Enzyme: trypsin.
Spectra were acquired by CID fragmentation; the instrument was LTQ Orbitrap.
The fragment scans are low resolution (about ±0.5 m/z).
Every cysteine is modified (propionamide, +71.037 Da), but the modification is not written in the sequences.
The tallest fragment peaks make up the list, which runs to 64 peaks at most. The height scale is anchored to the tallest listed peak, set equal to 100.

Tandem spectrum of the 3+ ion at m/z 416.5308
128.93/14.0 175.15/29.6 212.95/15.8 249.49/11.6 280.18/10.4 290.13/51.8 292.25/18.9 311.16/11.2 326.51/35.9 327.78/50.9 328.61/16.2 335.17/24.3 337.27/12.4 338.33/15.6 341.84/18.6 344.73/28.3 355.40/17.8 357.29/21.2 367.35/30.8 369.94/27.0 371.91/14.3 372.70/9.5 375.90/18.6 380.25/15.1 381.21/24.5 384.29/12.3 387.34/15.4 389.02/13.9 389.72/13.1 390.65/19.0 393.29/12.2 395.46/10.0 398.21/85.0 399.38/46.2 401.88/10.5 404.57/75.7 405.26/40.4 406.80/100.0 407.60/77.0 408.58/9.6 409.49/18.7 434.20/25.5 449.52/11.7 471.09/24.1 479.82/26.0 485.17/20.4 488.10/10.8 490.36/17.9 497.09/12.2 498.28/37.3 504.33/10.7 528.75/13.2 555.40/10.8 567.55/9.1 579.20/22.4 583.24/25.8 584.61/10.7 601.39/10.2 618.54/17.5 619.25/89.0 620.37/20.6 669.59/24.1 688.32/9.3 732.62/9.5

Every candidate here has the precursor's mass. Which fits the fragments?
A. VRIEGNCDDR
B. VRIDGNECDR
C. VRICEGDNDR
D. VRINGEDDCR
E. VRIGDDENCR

Best fit: A
b and y ions matched: 13 for A, 6 for B, 6 for C, 7 for D and 5 for E.

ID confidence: 99%
Fragment ions: 175.15 -> y1, 290.13 -> y2, 335.17 -> b6²⁺, 375.90 -> y6²⁺, 405.26 -> y3, 479.82 -> b8²⁺, 498.28 -> b4, 555.40 -> b5, 579.20 -> y4